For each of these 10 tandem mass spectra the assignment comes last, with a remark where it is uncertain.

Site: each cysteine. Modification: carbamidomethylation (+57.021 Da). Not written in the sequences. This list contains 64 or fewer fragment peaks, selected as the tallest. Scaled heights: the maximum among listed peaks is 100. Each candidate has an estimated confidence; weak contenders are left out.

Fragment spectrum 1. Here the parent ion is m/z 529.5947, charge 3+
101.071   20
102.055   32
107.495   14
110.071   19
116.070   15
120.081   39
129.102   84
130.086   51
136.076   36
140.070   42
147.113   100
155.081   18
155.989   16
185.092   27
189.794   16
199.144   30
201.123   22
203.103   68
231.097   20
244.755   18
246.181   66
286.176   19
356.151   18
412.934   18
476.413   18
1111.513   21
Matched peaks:
  147.113 y1 +K
  246.181 y2 +V
  231.097 b2 +TE
  129.102 y1-H2O
  130.086 y1-NH3
  203.103 a2
  102.055 imm(E)
  136.076 imm(Y)
Top hit: TEDLRGYLDYDVK (80%); other (20%)
Precursor neutral mass: 1585.762 Da

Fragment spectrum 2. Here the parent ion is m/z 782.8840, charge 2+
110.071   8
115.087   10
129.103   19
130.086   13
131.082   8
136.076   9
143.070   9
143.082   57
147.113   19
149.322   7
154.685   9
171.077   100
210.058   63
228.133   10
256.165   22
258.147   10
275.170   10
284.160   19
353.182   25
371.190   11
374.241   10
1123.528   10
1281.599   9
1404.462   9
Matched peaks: no assignments
Top hit: unidentified
Precursor neutral mass: 1563.753 Da

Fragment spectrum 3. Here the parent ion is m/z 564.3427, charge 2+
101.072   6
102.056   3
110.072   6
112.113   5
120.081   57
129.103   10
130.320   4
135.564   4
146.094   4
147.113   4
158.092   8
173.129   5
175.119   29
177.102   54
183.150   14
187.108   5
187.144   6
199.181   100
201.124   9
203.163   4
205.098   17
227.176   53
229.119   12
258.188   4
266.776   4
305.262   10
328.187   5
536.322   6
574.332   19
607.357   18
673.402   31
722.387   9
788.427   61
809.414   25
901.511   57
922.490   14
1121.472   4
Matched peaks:
  175.119 y1 +R
  574.332 y5
  673.402 y6 +V
  788.427 y7 +D
  901.511 y8 +I
  227.176 b2 +LL
  158.092 y1-NH3
  199.181 a2
  187.108 internal-VS
  201.124 internal-ID-CO
  229.119 internal-ID
  328.187 internal-IDV
  101.072 imm(Q)
Top hit: LLIDVSQLAR (90%)
Theoretical neutral mass: 1126.6710 Da | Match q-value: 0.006 | Precursor neutral mass: 1126.671 Da

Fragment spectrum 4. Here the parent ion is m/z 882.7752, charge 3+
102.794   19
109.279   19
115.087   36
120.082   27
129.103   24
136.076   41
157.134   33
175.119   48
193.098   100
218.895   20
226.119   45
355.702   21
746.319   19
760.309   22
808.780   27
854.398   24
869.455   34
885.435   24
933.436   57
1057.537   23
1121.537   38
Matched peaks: no assignments
Top hit: unidentified
Precursor neutral mass: 2645.304 Da

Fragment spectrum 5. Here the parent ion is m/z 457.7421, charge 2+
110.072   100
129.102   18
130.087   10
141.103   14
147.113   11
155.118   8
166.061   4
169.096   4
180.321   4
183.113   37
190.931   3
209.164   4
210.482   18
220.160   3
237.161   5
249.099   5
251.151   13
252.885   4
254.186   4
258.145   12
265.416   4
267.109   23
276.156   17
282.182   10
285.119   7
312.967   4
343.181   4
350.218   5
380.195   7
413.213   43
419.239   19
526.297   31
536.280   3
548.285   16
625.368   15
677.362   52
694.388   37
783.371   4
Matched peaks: no assignments
Top hit: unassigned
Precursor neutral mass: 913.470 Da

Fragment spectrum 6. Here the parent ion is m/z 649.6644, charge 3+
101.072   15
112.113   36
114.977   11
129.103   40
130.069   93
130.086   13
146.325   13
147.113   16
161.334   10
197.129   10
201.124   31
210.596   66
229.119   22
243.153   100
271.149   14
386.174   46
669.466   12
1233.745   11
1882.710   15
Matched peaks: no assignments
Top hit: no peptide assigned
Precursor neutral mass: 1945.971 Da

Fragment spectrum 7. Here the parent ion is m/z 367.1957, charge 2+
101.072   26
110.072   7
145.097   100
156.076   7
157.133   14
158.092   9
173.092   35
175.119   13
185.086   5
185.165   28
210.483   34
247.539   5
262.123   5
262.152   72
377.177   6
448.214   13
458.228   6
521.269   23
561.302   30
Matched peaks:
  175.119 y1 +R
  262.152 y2 +S
  377.177 y3 +D
  448.214 y4 +A
  561.302 y5 +I
  173.092 b2 +TA
  158.092 y1-NH3
  145.097 a2
Top hit: TAIADSR (45%); TALADSR (45%)
The sequence fits with Ile and with Leu.
Precursor neutral mass: 732.377 Da

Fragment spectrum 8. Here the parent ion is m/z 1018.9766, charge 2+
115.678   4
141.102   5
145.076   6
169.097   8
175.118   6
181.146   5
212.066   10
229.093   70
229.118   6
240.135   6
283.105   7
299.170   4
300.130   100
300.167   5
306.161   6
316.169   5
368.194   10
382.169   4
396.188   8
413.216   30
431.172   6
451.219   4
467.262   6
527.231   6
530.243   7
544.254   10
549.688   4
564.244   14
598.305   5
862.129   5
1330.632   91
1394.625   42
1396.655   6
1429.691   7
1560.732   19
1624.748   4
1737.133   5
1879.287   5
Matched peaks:
  175.118 y1 +R
  306.161 y2 +M
  564.244 y4 +EE
  1394.625 y12
  1624.748 y14 +MV
  229.093 b2 +NN
  300.130 b3 +A
  413.216 b4 +I
  544.254 b5 +M
  1330.632 y12-CH4SO
  1429.691 y13-CH4SO
  1560.732 y14-CH4SO
  212.066 b2-NH3
  283.105 b3-NH3
  396.188 b4-NH3
  527.231 b5-NH3
  299.170 internal-NAI
  316.169 internal-AIM
Top hit: NNAIMVPM[+15.9949]ASVLTDEEMR (90%)
Theoretical neutral mass: 2035.9377 Da | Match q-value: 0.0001 | Precursor neutral mass: 2035.939 Da

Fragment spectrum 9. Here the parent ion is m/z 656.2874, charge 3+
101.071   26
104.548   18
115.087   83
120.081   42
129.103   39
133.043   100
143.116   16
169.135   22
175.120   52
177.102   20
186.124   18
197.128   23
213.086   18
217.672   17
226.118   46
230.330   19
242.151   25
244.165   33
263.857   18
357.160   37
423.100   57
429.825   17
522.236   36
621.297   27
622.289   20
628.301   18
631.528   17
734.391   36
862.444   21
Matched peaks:
  175.120 y1 +R
  522.236 y4 +MSE
  621.297 y5 +V
  734.391 y6 +L
  862.444 y7 +Q
  423.100 b3 +M[+15.9949]DC
  357.160 internal-CPV
  101.071 imm(Q)
  133.043 imm(C(cam))
Top hit: M[+15.9949]DCPVCPQTQLVMSER (90%)
Theoretical neutral mass: 1965.8417 Da | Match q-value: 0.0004 | Precursor neutral mass: 1965.840 Da

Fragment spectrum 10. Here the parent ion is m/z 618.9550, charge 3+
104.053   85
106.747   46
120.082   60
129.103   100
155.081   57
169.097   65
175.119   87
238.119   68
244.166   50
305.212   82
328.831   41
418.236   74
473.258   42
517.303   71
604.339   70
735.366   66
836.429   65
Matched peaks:
  175.119 y1 +R
  418.236 y4 +SGV
  517.303 y5 +V
  604.339 y6 +S
  836.429 y8 +TM
  155.081 internal-PG
  169.097 internal-AP
  104.053 imm(M)
Top hit: M[+15.9949]TMQGGAPGTATMSVSGVR (45%); MTM[+15.9949]QGGAPGTATMSVSGVR (45%)
Same sequence; the site is what is uncertain.
Precursor neutral mass: 1853.843 Da

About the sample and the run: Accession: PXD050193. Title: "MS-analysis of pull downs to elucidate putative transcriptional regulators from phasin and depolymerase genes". Organism of origin: Cupriavidus necator H16. Proteolysis: trypsin. Acquisition instrument: Q Exactive HF. Peaks come from MaxQuant's processed lists, in which most multiply charged fragments are given as 1+.